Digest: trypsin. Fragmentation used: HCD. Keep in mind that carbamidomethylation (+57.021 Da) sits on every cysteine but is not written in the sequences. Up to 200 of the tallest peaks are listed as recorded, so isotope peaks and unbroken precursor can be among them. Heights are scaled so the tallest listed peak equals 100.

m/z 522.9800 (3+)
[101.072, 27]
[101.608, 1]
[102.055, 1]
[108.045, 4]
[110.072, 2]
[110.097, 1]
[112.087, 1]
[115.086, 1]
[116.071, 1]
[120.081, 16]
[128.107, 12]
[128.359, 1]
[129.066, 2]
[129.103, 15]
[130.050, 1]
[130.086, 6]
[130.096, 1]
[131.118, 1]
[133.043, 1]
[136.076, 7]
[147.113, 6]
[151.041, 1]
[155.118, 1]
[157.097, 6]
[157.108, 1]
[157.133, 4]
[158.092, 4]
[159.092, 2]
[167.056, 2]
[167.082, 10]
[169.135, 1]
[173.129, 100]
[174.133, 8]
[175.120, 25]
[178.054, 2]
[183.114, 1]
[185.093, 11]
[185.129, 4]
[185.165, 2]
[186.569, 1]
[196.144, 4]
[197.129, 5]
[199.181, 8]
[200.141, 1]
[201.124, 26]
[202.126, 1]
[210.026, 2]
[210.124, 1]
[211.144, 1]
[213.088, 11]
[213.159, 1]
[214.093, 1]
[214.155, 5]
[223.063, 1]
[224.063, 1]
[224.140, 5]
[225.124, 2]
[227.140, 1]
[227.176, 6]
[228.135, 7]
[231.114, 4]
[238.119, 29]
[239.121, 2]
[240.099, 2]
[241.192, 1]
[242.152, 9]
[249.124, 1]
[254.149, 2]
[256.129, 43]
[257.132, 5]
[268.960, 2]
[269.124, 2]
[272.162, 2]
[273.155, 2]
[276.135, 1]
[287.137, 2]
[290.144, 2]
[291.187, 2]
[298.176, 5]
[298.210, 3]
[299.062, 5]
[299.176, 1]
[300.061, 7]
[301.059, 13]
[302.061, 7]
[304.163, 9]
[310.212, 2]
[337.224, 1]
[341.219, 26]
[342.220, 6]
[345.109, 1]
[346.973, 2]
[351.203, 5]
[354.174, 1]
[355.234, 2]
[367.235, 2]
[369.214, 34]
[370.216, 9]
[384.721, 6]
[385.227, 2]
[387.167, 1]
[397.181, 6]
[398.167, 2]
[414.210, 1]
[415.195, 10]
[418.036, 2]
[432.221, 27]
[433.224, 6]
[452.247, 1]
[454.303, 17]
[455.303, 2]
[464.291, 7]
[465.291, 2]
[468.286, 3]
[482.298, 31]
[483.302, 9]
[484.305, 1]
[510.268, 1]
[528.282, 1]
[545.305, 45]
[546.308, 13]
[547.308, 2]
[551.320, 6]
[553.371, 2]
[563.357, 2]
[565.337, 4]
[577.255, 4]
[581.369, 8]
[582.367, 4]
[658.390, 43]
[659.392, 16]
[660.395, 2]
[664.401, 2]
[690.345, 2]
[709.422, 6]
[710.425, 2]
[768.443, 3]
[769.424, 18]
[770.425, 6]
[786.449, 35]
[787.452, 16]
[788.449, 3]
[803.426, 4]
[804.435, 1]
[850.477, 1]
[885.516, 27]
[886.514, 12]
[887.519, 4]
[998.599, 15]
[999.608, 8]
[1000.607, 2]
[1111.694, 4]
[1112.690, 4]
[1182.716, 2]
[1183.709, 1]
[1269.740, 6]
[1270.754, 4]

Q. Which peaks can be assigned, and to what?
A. y1 +R (175.120), y2 +E (304.163), y3 +Q (432.221), y4 +I (545.305), y4^2+ (273.155), y5 +L (658.390), y6 +Q (786.449), y7 +V (885.516), y8 +L (998.599), y9 +L (1111.694), y10 +A (1182.716), b2 +TV (201.124), b3 +P (298.176), y1-18 (157.108), y1-17 (158.092), y2-17 (287.137), y3-18 (414.210), y3-17 (415.195), y4-17 (528.282), y6-18 (768.443), y6-17 (769.424), y6-18^2+ (384.721), b2-18 (183.114), b6-18 (551.320), b7-18 (664.401), a2 (173.129), int. PS-28 (157.097), int. AL-28 (157.133), int. PS-18 (167.082), int. VP-28 (169.135), int. PS (185.093), int. AL (185.129), int. LV-28 (185.165), int. VP (197.129), int. LL-28 (199.181), int. VQ-28 (200.141), int. LV (213.159), int. QL-28 (214.155), int. LL (227.176), int. VQ (228.135), int. PSA-18 (238.119), int. QL (242.152), int. SAL-18 (254.149), int. PSA (256.129), int. SAL (272.162), int. LVQ (341.219), int. QLI (355.234), int. PSAL (369.214), int. LLVQ (454.303), int. PSALL (482.298), int. PSALLV (581.369), immonium Q (101.072), immonium E (102.055), immonium R-17 (112.087), a2 isotope (174.133), b2 isotope (202.126), int. PSA-18 isotope (239.121), int. PSA isotope (257.132), int. LVQ isotope (342.220), int. PSAL isotope (370.216), y6-18^2+ isotope (385.227), y3 isotope (433.224), int. LLVQ isotope (455.303), int. PSALL isotope (483.302), int. PSALL 2nd isotope (484.305), y4 isotope (546.308), y4 2nd isotope (547.308), int. PSALLV isotope (582.367), y5 isotope (659.392), y5 2nd isotope (660.395), y6-17 isotope (770.425), y6 isotope (787.452), y6 2nd isotope (788.449), y7 isotope (886.514), y7 2nd isotope (887.519), y8 isotope (999.608), y8 2nd isotope (1000.607), y9 isotope (1112.690)

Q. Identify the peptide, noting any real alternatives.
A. TVPSALLVQLIQER
Estimated probability: 99%

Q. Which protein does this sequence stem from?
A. Adenylate kinase 8 (AK8, Q96MA6), residues 112 to 125.

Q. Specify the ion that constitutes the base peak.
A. The ion observed at m/z 173.129 is a2. It represents the first 2 residues (TV), charge 1+, minus CO.

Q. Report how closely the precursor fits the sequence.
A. Referenced to the computed m/z of 522.9786, the error is +2.6 ppm.

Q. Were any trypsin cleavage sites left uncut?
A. The peptide contains none.